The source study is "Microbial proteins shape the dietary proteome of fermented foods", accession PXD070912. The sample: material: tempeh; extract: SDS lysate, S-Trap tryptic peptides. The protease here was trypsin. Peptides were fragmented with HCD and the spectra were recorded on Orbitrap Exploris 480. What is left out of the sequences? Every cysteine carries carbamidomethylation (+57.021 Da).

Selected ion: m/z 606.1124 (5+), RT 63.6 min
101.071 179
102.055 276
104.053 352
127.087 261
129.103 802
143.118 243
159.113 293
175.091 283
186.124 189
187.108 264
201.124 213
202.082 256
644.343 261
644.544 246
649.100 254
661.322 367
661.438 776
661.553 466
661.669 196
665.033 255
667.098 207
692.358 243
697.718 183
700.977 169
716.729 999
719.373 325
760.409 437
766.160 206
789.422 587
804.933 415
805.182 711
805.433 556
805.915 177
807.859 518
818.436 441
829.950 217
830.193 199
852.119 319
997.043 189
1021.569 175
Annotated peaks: 1021.569 y8 | 697.718 y18+++ | 716.729 y19+++ +G | 760.409 y20+++ +M | 789.422 y21+++ +S | 818.436 y22+++ +S | 852.119 y23+++ +T | 187.108 b2 +VS | 661.322 b7 | 159.113 a2 | 101.071 immonium Q | 102.055 immonium E | 104.053 immonium M
Match: VSGTQTSSMGVEQDKGVSVKDYLVDKLR
Chance of being right: 90%
Runners-up: none found
Precursor mass error: -4.4 ppm | Bond coverage: 8 of 27 | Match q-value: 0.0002 | Neutral mass: 3025.526 Da | Stretches of unproven order: V1-S2, G3-Q5, V11-K20, D21-R28